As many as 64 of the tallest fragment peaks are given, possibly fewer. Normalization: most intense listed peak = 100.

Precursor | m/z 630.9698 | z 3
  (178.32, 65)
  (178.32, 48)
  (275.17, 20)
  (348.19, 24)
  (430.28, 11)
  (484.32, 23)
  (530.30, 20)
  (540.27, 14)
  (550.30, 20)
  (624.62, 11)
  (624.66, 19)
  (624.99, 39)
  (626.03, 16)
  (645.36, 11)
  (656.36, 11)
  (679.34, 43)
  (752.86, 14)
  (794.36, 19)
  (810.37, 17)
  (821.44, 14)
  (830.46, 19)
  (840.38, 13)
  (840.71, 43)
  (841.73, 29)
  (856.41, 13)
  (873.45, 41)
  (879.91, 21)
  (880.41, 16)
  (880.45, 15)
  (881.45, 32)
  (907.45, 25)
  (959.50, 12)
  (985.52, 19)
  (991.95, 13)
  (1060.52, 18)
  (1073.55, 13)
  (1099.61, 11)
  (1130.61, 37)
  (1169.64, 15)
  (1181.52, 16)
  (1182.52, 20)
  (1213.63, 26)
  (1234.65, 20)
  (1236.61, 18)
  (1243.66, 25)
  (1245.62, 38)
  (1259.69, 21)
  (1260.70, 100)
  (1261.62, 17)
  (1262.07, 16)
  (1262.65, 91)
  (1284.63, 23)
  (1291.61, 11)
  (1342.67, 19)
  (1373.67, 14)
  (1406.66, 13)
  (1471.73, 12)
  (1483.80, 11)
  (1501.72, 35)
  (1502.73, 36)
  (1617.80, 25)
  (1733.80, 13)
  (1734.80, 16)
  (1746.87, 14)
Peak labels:
* 348.19 = b3
* 794.36 = b13^2
* 856.41 = z14^2
* 1284.63 = z10+1
* 1291.61 = c10
* 1733.80 = c14
* 1734.80 = c14 iso1
Rank 1: YALEDFM(+15.99)KPYALEER, probability 90%
Mods: oxidation on M7
Calculated monoisotopic mass: 1889.8870 Da
Share of listed intensity explained: 8%
Bond coverage: 5 of 14
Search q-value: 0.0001
Observed mass: 1889.888 Da
Residues the ladder does not order: A2-L3, E4-Y10, A11-E13

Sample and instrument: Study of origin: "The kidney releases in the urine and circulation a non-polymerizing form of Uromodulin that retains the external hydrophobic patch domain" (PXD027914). Recorded for this sample: organism: Homo sapiens; method: Orbitrap Fusion Lumos, trypsin digest, EThcD. Protease: trypsin. Fragmentation used: EThcD.